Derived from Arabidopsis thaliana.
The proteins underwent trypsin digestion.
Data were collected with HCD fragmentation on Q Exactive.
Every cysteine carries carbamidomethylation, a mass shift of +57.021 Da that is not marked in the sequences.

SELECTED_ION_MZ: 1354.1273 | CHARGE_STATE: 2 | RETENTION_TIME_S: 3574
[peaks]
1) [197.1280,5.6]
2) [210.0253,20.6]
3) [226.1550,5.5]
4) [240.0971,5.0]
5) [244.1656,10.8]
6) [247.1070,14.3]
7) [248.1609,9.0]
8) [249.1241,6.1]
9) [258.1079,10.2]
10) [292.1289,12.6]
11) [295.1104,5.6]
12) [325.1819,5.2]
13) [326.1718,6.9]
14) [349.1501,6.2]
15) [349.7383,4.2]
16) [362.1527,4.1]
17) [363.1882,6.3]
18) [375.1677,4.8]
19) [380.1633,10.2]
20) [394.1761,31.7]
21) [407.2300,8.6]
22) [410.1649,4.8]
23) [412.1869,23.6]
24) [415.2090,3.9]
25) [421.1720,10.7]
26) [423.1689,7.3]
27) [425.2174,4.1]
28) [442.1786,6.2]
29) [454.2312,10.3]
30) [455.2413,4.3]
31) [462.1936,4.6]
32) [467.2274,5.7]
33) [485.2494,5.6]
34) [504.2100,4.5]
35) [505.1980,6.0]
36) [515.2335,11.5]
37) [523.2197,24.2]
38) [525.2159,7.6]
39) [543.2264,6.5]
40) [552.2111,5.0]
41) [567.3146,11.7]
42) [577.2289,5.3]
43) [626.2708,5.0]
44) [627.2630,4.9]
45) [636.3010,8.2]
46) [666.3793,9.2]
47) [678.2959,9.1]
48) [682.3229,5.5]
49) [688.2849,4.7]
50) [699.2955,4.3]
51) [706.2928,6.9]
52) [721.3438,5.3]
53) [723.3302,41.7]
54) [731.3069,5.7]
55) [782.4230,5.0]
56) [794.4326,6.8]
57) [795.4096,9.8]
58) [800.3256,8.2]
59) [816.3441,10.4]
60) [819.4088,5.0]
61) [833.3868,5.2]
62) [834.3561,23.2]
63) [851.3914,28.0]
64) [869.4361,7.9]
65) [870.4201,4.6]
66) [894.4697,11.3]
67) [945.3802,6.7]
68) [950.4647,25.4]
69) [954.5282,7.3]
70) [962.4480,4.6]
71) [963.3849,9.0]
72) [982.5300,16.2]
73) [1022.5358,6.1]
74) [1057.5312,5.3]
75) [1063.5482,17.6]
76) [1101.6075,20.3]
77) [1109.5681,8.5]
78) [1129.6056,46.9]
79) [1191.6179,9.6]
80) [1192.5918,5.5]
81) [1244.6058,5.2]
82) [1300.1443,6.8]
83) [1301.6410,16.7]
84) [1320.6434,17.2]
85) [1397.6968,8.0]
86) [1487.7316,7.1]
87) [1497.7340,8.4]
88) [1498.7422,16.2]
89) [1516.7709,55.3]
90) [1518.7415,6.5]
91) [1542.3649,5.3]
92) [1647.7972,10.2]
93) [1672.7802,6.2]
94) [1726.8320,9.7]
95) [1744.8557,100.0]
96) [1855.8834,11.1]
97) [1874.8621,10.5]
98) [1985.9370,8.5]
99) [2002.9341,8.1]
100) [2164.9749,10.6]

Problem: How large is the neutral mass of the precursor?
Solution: Computed: 2706.240 Da. Method: (m/z − 1.00728) × 2.

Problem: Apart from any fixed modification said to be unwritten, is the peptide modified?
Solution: No, nothing to report.

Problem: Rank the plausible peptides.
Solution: YTFMYQEPMPVEQLVQSLCDTK (almost certain, 99%)

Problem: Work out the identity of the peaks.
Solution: 197.13 is int PV, 240.10 is int QE-H2O, 247.11 is b2-H2O+, 248.16 is y2+, 249.12 is int TF, 258.11 is int QE, 292.13 is int YQ, 295.11 is int MY, 326.17 is int PVE, 362.15 is int TFM-H2O, 363.19 is y3+, 380.16 is int TFM, 394.18 is b3-H2O+, 412.19 is b3+, 421.17 is int YQE, 423.17 is int MYQ, 442.18 is int FMY, 454.23 is int PVEQ, 515.23 is a4+, 523.22 is y4+, 525.22 is b4-H2O+, 543.23 is b4+, 552.21 is int MYQE, 567.31 is int PVEQL, 636.30 is y5+, 666.38 is int PVEQLV, 678.30 is a5+, 682.32 is int PMPVEQ, 688.28 is b5-H2O+, 706.29 is b5+, 723.33 is y6+, 816.34 is b6-H2O+, 833.39 is y7-H2O+, 834.36 is b6+, 851.39 is y7+, 945.38 is b7-H2O+, 950.46 is y8+, 963.38 is b7+, 1063.55 is y9+, 1191.62 is y10+, 1320.64 is y11+, 1498.74 is y13-H2O+, 1516.77 is y13+, 1647.80 is y14+, 1726.83 is y15-H2O+, 1744.86 is y15+, 1855.88 is y16-H2O+

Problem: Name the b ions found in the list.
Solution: b3, b4, b5, b6 and b7.

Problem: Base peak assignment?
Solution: The ion y15+ gives the peak at m/z 1744.8557; it corresponds to the last 15 residues (PMPVEQLVQSLCDTK), charge 1+.

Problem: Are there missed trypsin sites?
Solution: Missed cleavages: none.

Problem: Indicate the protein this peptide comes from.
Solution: Proteasome subunit alpha type-4-A (PAC1, O81148), residues 97 to 118 (shared; other genes: 2).